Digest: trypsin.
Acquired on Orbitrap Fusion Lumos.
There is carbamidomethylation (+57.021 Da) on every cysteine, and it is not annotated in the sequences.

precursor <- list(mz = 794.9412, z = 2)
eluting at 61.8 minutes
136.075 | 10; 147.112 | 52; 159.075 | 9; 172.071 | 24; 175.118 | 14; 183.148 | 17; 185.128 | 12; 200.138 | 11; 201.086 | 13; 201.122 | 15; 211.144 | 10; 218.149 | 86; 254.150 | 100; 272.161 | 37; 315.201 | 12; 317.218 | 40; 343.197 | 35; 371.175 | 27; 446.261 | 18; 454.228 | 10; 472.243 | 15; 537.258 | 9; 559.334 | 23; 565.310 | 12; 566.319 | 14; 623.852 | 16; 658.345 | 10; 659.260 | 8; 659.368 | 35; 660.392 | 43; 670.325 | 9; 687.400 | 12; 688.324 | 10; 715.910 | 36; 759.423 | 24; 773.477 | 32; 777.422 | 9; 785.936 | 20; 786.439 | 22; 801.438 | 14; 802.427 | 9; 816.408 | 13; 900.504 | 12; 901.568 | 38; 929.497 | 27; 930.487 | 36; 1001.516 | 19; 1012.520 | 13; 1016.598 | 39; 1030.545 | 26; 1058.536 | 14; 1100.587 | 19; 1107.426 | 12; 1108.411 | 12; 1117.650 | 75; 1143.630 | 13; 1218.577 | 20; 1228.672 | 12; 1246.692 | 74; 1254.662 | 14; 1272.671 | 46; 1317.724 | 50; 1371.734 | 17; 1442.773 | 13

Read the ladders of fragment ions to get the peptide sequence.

The precursor has m/z 794.9412 and charge 2+, which gives a neutral mass of 1587.868 Da.

For the y series, read from the C-terminus and start from water plus a proton (19.018):
y1 147.112: +128.094 = K
y2 218.149: +71.037 = A
y3 317.218: +99.069 = V
y4 446.261: +129.043 = E
y6 660.392: +214.131 = a gap, perhaps L/I + T
y7 773.477: +113.085 = L/I
y8 901.568: +128.091 = K
y9 1016.598: +115.030 = D
y10 1117.650: +101.052 = T
y11 1246.692: +129.042 = E
y12 1317.724: +71.032 = A
How far from the last y ion to MH+? 271.15 = a stretch that the mass alone does not identify

b ions in order from the N-terminus, measured from a proton (1.007):
b2 159.075: +158.068 = a gap, perhaps A + S, or G + T
b3 272.161: +113.086 = L/I
b4 343.197: +71.036 = A
b5 472.243: +129.046 = E
b7 688.324: +216.081 = a gap, perhaps D + T, or E + S
b8 816.408: +128.084 = K
b9 929.497: +113.089 = L/I
b10 1030.545: +101.048 = T
b11 1143.630: +113.085 = L/I
b12 1272.671: +129.041 = E
b13 1371.734: +99.063 = V
b14 1442.773: +71.039 = A
Last b ion to MH+ minus water: 128.09 = K

What the steps support is [158.068 Da]LAETDKLTLEVAK; they leave the rest open. L is written for L/I.

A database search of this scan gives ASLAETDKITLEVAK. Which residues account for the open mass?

Gap 158.068 -> AS (158.069)
The peptide's calculated mass is 1587.872 Da.

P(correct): 99%
Marked peaks:
ion	m/z
y1 +K	147.112
y2 +A	218.149
y3 +V	317.218
y4 +E	446.261
y6 +TL	660.392
y7 +I	773.477
y8 +K	901.568
y9 +D	1016.598
y10 +T	1117.650
y10^2	559.334
y11 +E	1246.692
y11^2	623.852
y12 +A	1317.724
y12^2	659.368
y13^2 +L	715.910
y14^2 +S	759.423
b2 +AS	159.075
b3 +L	272.161
b4 +A	343.197
b5 +E	472.243
b7 +TD	688.324
b8 +K	816.408
b9 +I	929.497
b10 +T	1030.545
b11 +L	1143.630
b12 +E	1272.671
b13 +V	1371.734
b14 +A	1442.773
y2-18	200.138
y2-17	201.122
y11-18	1228.672
b3-18	254.150
b5-18	454.228
b10-18	1012.520
b12-18	1254.662
a4	315.201
precursor-18^2	785.936
precursor-17^2	786.439
internal LA	185.128
internal AE	201.086